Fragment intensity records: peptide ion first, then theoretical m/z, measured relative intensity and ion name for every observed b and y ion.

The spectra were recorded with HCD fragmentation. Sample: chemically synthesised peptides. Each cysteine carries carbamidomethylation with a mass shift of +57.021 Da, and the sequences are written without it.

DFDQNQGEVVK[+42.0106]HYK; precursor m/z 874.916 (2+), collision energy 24
(147.113,6) = y1
(263.103,19) = b2
(310.176,32) = y2
(378.130,7) = b3
(447.235,36) = y3
(506.188,8) = b4
(617.341,58) = y4
(620.231,23) = b5
(686.354,72) = y11²⁺
(716.409,44) = y5
(743.868,60) = y12²⁺
(748.290,21) = b6
(815.477,29) = y6
(817.402,53) = y13²⁺
(934.354,8) = b8
(944.520,16) = y7
(1001.541,100) = y8
(1033.422,9) = b9
(1129.600,31) = y9
(1132.491,8) = b10
(1243.643,44) = y10
(1439.655,16) = b12
(1486.729,6) = y12

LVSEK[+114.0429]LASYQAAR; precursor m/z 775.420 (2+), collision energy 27
(175.119,9) = y1
(213.160,17) = b2
(246.156,8) = y2
(300.192,4) = b3
(317.193,10) = y3
(429.234,4) = b4
(445.252,13) = y4
(561.307,23) = y9²⁺
(608.315,18) = y5
(625.828,12) = y10²⁺
(669.344,87) = y11²⁺
(671.372,19) = b5
(695.347,48) = y6
(718.878,23) = y12²⁺
(766.384,100) = y7
(784.456,22) = b6
(855.493,14) = b7
(879.468,64) = y8
(942.525,6) = b8
(1105.589,6) = b9
(1121.606,26) = y9
(1233.647,4) = b10
(1250.649,8) = y10
(1337.681,36) = y11
(1375.722,3) = b12

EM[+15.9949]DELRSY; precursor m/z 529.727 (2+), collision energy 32
(182.081,38) = y1
(269.113,12) = y2
(277.085,5) = b2
(425.214,42) = y3
(465.205,2) = y7²⁺
(538.298,64) = y4
(667.341,31) = y5
(782.368,100) = y6
(877.372,2) = b7

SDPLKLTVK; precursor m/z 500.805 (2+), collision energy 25
(147.113,4) = y1
(203.066,7) = b2
(300.119,1) = b3
(399.776,100) = y7²⁺
(457.289,4) = y8²⁺
(460.313,2) = y4
(588.408,4) = y5
(701.492,2) = y6
(798.545,10) = y7
(854.498,1) = b8

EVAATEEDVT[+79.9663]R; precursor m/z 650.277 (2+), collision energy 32
(175.119,39) = y1
(229.118,82) = b2
(300.155,44) = b3
(570.228,15) = y4
(601.283,58) = b6
(699.271,21) = y5
(730.325,68) = b7
(828.313,34) = y6
(929.361,100) = y7
(1000.398,42) = y8
(1071.435,72) = y9

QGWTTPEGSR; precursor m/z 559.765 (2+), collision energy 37
(175.119,11) = y1
(186.087,12) = b2
(262.151,2) = y2
(273.138,12) = y5²⁺
(319.172,30) = y3
(323.661,1) = y6²⁺
(372.167,10) = b3
(448.215,8) = y4
(467.225,2) = y8²⁺
(545.268,100) = y5
(646.315,30) = y6
(747.363,51) = y7
(933.442,24) = y8
(990.464,12) = y9

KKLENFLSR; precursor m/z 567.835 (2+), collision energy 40
(175.119,63) = y1
(257.197,13) = b2
(262.151,8) = y2
(370.281,3) = b3
(375.235,5) = y3
(503.788,7) = y8²⁺
(522.303,15) = y4
(636.346,35) = y5
(765.389,45) = y6
(878.473,100) = y7
(1006.568,37) = y8

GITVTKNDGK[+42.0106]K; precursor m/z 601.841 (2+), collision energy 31
(147.113,21) = y1
(171.113,29) = b2
(272.160,42) = b3
(317.218,6) = y2
(366.206,2) = y6²⁺
(371.229,2) = b4
(374.240,29) = y3
(416.730,23) = y7²⁺
(466.264,22) = y8²⁺
(472.277,6) = b5
(489.267,9) = y4
(516.788,80) = y9²⁺
(573.330,5) = y10²⁺
(603.310,31) = y5
(731.405,33) = y6
(829.441,10) = b8
(832.452,100) = y7
(886.463,6) = b9
(931.521,33) = y8
(1032.568,45) = y9
(1056.568,6) = b10

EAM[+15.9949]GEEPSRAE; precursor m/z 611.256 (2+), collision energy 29
(148.060,3) = y1
(201.087,5) = b2
(219.098,4) = y2
(348.122,8) = b3
(375.199,4) = y3
(405.144,2) = b4
(462.231,4) = y4
(502.211,3) = b9²⁺
(511.216,11) = y9²⁺
(534.186,4) = b5
(559.283,100) = y5
(663.229,4) = b6
(688.326,54) = y6
(817.369,15) = y7
(874.390,66) = y8
(1021.425,5) = y9
(1074.452,2) = b10